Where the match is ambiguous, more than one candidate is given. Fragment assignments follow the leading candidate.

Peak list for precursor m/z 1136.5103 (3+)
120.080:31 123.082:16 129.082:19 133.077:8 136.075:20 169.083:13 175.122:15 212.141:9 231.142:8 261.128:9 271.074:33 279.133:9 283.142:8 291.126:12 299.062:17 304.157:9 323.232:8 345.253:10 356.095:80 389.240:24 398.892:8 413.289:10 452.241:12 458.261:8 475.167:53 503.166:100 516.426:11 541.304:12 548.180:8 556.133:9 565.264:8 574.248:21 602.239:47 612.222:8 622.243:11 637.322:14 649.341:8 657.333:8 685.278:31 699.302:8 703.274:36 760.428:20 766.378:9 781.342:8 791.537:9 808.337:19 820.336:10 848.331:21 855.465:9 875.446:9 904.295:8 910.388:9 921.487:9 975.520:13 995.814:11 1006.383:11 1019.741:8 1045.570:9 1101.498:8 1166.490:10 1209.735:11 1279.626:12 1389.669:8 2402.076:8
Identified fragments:
- 389.240: y3 +ELK
- 760.428: y7
- 875.446: y8 +D
- 1045.570: y10 +AV
- 356.095: b3 +C(triox)FG
- 503.166: b4 +F
- 602.239: b5 +V
- 703.274: b6 +T
- 1166.490: b10
- 685.278: b6-H2O
- 848.331: b7-H2O
- 271.074: a2
- 475.167: a4
- 120.080: imm. F
- 136.075: imm. Y
Match: C(triox)FGFVTYSNVEEADAAM(ox)AASPHAVDGNTVELK
Est. probability: 35%
Neutral mass: 3406.509 Da

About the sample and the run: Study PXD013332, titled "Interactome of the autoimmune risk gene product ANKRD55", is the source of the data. The analysed material came from Homo sapiens. Recorded for this sample: strain: HEK293; material: cells; genotype: overexpression of FLAG-ANKRD55 isoform 001; extract: total protein extract, FLAG immunoprecipitate; method: nanoLC-MS/MS, LTQ Orbitrap XL, DDA CID. The protease here was trypsin. The fragmentation method was CID.